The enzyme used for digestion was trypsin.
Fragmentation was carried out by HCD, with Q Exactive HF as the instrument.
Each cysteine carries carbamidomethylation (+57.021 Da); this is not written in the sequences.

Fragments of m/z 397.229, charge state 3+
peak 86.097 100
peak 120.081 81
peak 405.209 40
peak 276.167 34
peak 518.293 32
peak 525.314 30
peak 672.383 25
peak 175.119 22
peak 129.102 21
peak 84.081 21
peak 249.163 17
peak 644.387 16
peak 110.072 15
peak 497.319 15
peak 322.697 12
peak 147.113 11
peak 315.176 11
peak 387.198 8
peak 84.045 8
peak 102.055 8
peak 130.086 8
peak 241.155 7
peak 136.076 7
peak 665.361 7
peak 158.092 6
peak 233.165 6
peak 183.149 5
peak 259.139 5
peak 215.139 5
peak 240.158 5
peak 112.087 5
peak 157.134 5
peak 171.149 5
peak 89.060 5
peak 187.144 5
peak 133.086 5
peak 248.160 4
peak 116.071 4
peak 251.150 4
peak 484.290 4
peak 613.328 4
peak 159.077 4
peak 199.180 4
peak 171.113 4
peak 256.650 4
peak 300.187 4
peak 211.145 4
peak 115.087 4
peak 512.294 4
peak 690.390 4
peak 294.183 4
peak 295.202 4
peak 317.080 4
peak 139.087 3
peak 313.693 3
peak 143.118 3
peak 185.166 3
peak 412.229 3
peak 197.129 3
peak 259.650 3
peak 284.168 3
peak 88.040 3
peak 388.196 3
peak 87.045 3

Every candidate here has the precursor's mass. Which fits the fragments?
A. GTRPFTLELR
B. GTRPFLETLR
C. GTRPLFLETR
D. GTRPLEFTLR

C

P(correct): 0.99
Peak annotations: 84.045 immonium E-H2O; 86.097 immonium L/I; 102.055 immonium E; 112.087 immonium R-NH3; 120.081 immonium F; 158.092 b3++; 159.077 b2; 175.119 y1; 183.149 internal PL-CO; 211.145 internal PL; 259.139 y2-NH3; 259.650 y4++; 276.167 y2; 315.176 b3; 387.198 y3-H2O; 405.209 y3; 412.229 b4; 497.319 a5; 518.293 y4; 525.314 b5; 644.387 a6; 665.361 y5; 672.383 b6